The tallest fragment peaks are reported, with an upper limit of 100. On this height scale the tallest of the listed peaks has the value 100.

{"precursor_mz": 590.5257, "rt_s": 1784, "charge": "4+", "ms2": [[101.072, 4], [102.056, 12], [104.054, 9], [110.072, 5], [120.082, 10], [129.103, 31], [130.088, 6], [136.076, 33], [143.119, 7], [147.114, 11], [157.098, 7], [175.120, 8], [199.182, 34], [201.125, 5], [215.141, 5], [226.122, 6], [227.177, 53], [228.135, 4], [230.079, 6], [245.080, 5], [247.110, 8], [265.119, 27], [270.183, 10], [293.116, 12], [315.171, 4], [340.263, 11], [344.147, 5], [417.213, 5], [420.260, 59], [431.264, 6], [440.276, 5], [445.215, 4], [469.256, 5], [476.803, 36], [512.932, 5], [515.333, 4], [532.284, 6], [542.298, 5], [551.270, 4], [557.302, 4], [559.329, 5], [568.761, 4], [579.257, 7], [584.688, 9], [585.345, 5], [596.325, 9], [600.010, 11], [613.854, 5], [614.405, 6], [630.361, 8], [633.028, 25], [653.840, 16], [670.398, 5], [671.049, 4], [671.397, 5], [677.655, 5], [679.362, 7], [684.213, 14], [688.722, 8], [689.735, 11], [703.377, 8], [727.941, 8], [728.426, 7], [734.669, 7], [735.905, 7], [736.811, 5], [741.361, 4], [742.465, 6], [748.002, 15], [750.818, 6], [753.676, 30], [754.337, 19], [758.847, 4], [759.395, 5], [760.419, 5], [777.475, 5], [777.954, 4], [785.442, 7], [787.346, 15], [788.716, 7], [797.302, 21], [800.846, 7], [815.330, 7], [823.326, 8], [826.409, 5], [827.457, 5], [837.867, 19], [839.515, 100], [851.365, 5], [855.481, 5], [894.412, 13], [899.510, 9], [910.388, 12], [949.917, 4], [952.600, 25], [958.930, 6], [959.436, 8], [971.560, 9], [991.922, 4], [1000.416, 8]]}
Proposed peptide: RGDSYEDMVDKSVWQTMRR
Reliability: 90%
Molecular formula: C98H155N31O33S2 | Monoisotopic mass: 2358.0845 Da | Intensity explained: 13% | Cleavages seen: 9 of 18 | Species: Acididesulfobacillus acetoxydans
Peak annotations: 101.072 is immonium Q, 102.056 is immonium E, 104.054 is immonium M, 136.076 is immonium Y, 175.120 is y1, 469.256 is y11+++, 512.932 is y12+++, 532.284 is y8++, 551.270 is y13+++, 579.257 is b5, 596.325 is y9++, 653.840 is y10++, 677.655 is y16+++, 703.377 is y11++, 823.326 is b7, 826.409 is y13++
Likely co-fragmented peptide: LILPQVQVIR (2+, m/z 589.89): 227.177 is b2, 340.263 is b3, 515.333 is y4, 614.405 is y5, 742.465 is y6, 839.515 is y7, 952.600 is y8

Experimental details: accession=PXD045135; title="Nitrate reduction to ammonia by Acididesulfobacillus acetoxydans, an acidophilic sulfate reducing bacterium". Source organism: Acididesulfobacillus acetoxydans. Recorded for this sample: strain: DSM 29876; material: cells; medium: anoxic basal medium with glycerol and yeast extract; time: mid-exponential phase; treatment: nitrate as electron acceptor (20 mM nitrate). Peptides were produced with trypsin as the protease. The measurements used Orbitrap Exploris 480 as the mass spectrometer and HCD for fragmentation.